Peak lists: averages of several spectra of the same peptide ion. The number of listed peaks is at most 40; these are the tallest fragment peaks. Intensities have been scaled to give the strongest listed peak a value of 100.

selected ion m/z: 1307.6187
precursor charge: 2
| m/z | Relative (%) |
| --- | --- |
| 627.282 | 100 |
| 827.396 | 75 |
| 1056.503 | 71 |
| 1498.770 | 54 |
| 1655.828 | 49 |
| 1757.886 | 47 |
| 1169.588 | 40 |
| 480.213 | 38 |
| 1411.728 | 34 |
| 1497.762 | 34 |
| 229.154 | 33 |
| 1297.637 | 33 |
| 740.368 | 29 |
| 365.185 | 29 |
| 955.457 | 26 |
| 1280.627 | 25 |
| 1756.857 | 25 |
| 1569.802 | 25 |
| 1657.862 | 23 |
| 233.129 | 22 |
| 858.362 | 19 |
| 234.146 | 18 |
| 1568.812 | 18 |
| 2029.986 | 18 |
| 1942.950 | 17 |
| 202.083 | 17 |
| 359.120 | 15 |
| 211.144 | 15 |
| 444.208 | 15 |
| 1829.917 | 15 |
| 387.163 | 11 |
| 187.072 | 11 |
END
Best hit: DAN[Deamidated]GINSNATSASLQLTQSIFDMSK (prob. 0.85); alternatively DANGINSN[Deamidated]ATSASLQLTQSIFDMSK (prob. 0.15)
The fragments leave the site open.
Matched intensity: 81%; Cleavages seen: 16 of 24; Organism: Escherichia coli
Labelled peaks, assuming the first: 627.282 [y5], 827.396 [y7], 1056.503 [y9], 1498.770 [y13 iso1], 1655.828 [y15], 1757.886 [y16 iso1], 1169.588 [y10], 480.213 [y4], 1497.762 [y13], 1297.637 [y11], 740.368 [y6], 365.185 [y3], 955.457 [y8], 1280.627 [y11-NH3], 1756.857 [y16], 1569.802 [y14 iso1], 858.362 [b9], 234.146 [y2], 1568.812 [y14], 202.083 [int(NS)], 359.120 [b4], 387.163 [int(NSNA)], 187.072 [b2]

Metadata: The origin of the sample is Escherichia coli. Fragmented by HCD.